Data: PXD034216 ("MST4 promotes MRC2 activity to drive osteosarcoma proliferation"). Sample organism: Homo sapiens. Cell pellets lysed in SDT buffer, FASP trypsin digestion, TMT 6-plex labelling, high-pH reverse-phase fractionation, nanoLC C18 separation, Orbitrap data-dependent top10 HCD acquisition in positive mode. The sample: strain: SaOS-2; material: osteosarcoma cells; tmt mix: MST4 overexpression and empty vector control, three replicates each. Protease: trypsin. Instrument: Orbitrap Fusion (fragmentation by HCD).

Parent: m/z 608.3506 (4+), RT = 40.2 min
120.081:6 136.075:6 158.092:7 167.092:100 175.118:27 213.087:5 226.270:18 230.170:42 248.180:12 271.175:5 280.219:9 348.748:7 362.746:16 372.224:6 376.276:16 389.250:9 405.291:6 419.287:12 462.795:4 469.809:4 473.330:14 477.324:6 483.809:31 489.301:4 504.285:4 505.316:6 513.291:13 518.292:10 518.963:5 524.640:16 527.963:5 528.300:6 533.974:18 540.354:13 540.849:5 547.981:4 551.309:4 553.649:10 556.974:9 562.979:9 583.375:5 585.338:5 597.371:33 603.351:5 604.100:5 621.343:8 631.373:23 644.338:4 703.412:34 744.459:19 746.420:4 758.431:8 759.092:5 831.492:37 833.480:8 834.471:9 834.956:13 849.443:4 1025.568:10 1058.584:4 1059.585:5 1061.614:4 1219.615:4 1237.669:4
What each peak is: 175.118 -> y1 | 389.250 -> y3 | 518.292 -> y4 | 631.373 -> y5 | 744.459 -> y6 | 831.492 -> y7 | 1025.568 -> y8 | 513.291 -> y8^2+ | 362.746 -> b2^2+ | 419.287 -> b3^2+ | 483.809 -> b4^2+ | 540.354 -> b5^2+ | 597.371 -> b6^2+ | 703.412 -> b8^2+ | 533.974 -> b9^3+ | 562.979 -> b10^3+ | 158.092 -> y1-NH3 | 271.175 -> y2-NH3 | 372.224 -> y3-NH3 | 504.285 -> y8-H2O^2+ | 834.956 -> b10-H2O^2+ | 604.100 -> precursor-NH3^4+ | 213.087 -> PD internal | 230.170 -> tag ion
Call: (tmt)-K(tmt)HLEINPDH(cam)SIIETLR, highly likely, 90%
Modified residues: a TMT 6/10/11-plex tag on the N-terminus, a TMT 6/10/11-plex tag on K1 and carbamidomethylation on H9
Chemical formula: C102[13C]8H182N28[15N]2O31
Share of listed intensity explained: 52%
Bonds covered: 12 of 15
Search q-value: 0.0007
From protein: Heat shock protein HSP 90-alpha (HSP90AA1, P07900)
Location: 632-647
Neutral mass: 2429.373 Da
Residues whose order the peaks leave open: K1-H2, P7-D8, T14-L15